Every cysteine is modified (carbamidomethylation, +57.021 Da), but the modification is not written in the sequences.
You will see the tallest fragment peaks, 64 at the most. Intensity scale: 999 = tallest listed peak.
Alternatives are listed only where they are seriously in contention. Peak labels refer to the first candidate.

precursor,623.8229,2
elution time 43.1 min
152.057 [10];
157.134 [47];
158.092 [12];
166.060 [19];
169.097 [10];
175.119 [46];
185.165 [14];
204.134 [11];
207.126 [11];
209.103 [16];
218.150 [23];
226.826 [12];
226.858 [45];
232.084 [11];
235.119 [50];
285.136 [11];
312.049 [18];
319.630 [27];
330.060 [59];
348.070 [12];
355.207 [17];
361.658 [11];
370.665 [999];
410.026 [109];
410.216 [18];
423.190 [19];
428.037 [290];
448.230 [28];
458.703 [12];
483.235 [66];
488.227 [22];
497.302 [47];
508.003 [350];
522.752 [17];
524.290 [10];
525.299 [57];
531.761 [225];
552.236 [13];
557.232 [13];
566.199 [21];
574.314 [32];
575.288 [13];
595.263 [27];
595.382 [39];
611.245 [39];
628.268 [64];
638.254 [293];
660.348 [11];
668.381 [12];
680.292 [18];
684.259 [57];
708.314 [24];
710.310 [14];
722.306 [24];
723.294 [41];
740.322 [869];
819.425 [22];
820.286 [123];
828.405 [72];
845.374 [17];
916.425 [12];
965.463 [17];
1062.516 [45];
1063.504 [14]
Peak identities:
- y9 2+, 531.761
- y7, 828.405
- y8 2+, 483.235
- a2, 157.134
- y9, 1062.516
- b6, 708.314
- y2, 218.150
- y3, 355.207
- y8, 965.463
- y9-H2O 2+, 522.752
Leading candidate: AIPHCEAIHAK - 0.90
Theoretical neutral mass: 1245.6288 Da
Backbone bonds with an ion: 6 of 10

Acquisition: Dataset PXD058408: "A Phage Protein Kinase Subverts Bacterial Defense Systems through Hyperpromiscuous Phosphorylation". Taxonomy: Escherichia coli. Experimental condition: material: cells. Digestion protease: trypsin. How were the ions fragmented? By HCD.